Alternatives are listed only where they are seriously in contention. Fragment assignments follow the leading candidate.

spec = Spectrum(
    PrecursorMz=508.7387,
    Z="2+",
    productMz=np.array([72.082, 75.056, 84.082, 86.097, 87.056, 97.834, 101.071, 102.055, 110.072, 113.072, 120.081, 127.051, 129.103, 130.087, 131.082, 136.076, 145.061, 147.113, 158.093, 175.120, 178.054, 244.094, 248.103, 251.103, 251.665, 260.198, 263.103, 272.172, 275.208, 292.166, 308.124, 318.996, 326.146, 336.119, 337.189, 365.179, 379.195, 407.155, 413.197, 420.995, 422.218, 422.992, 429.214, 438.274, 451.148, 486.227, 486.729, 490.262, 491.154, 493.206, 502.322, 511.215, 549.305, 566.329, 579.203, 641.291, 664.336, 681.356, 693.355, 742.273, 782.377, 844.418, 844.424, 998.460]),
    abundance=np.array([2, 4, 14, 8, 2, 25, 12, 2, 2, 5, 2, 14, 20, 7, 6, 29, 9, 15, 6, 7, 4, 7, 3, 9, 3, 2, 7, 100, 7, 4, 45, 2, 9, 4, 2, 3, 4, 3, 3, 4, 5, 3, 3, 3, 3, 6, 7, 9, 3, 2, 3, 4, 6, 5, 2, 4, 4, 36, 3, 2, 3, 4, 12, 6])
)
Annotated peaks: y1 +K 147.113, y2 +K 275.208, y3 +Y 438.274, y4 +Q 566.329, y5 +D 681.356, y6 +Y 844.418, b2 +D(cam)Y 336.119, b3 +D 451.148, b4 +Q 579.203, b5 +Y 742.273, y1-H2O 129.103, y1-NH3 130.087, y4-NH3 549.305, y5-NH3 664.336, a1 145.061, a2 308.124, internal YDQ 407.155, immonium K-NH3 84.082, immonium Q 101.071, immonium Y 136.076
Match: D(cam)YDQYKK (more likely than not); or (cam)-DYDQYKK (less likely)
These differ only in where the modification sits.
Source protein: Tetratricopeptide repeat-containing protein (SAMN05444388_105333, A0A1M5PDG3); Residues: 280-286; Taxon: Flavobacterium johnsoniae; Measured neutral mass: 1015.463 Da

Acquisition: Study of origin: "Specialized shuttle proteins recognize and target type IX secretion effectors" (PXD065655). organism=Flavobacterium johnsoniae. Experimental condition: strain: CJ1827 (streptomycin-resistant derivative of ATCC 17061); material: cell lysate; medium: Casitone Yeast Extract (CYE); extract: anti-GFP co-immunoprecipitation after DSSO cross-linking. The digestion used trypsin. Analysis was carried out on Q Exactive Plus. Fragments with a clear isotope pattern were recalculated as singly charged ions.